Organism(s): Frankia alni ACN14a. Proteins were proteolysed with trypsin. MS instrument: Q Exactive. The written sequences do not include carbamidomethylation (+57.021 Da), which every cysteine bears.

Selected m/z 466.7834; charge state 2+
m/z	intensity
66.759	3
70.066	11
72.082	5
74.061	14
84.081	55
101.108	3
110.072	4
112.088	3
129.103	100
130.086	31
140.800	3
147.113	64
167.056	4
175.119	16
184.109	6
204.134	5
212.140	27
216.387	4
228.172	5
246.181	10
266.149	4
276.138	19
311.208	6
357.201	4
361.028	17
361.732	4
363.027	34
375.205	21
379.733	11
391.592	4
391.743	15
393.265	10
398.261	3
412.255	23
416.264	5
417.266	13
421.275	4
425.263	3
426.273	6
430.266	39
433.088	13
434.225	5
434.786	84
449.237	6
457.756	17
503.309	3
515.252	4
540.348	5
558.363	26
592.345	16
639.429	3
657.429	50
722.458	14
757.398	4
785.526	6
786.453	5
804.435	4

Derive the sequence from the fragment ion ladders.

The precursor m/z of 466.7834 at charge 2+ translates to a neutral mass of 931.552 Da.

In the y series, reading runs from the C-terminus and begins at water plus a proton (19.018):
y1 147.113: +128.095 = K
y2 246.181: +99.068 = V
y4 430.266: +184.085 = a gap that may be P + S (this step gives no order)
y5 558.363: +128.097 = K
y6 657.429: +99.066 = V
y7 785.526: +128.097 = K
Gap between the last y ion and the whole peptide (MH+): 147.03 = M(+15.99)

With a proton (1.007) as the starting point, the b ladder from the N-terminus reads:
b2 276.138: +275.131 = a gap that may be F + Q, or K + M(+15.99) (this step gives no order)
b3 375.205: +99.067 = V
b? 786.453: +411.248 = residues not identified by this step
MH+ minus water minus the last b ion: 128.10 = K

Sequence with mass gaps: M[Oxidation]KVK<184.085>VK.

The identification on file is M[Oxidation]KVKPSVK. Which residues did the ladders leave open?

PS weighs 184.085, for the gap of 184.085.
The peptide's calculated mass is 931.552 Da.

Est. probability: 0.99
Peak assignments:
ion	m/z
imm(P)	70.066
imm(V)	72.082
imm(K-NH3)	84.081
imm(K)	101.108
y1-H2O	129.103
y1-NH3	130.086
y1	147.113
b2-CH4SO	212.140
y2-H2O	228.172
y2	246.181
b2	276.138
b3-CH4SO	311.208
b3	375.205
y7++	393.265
y4-H2O	412.255
y4	430.266
prec-CH4SO++	434.786
y5-H2O	540.348
y5	558.363
y6	657.429
b7-CH4SO	722.458
y7	785.526
b7	786.453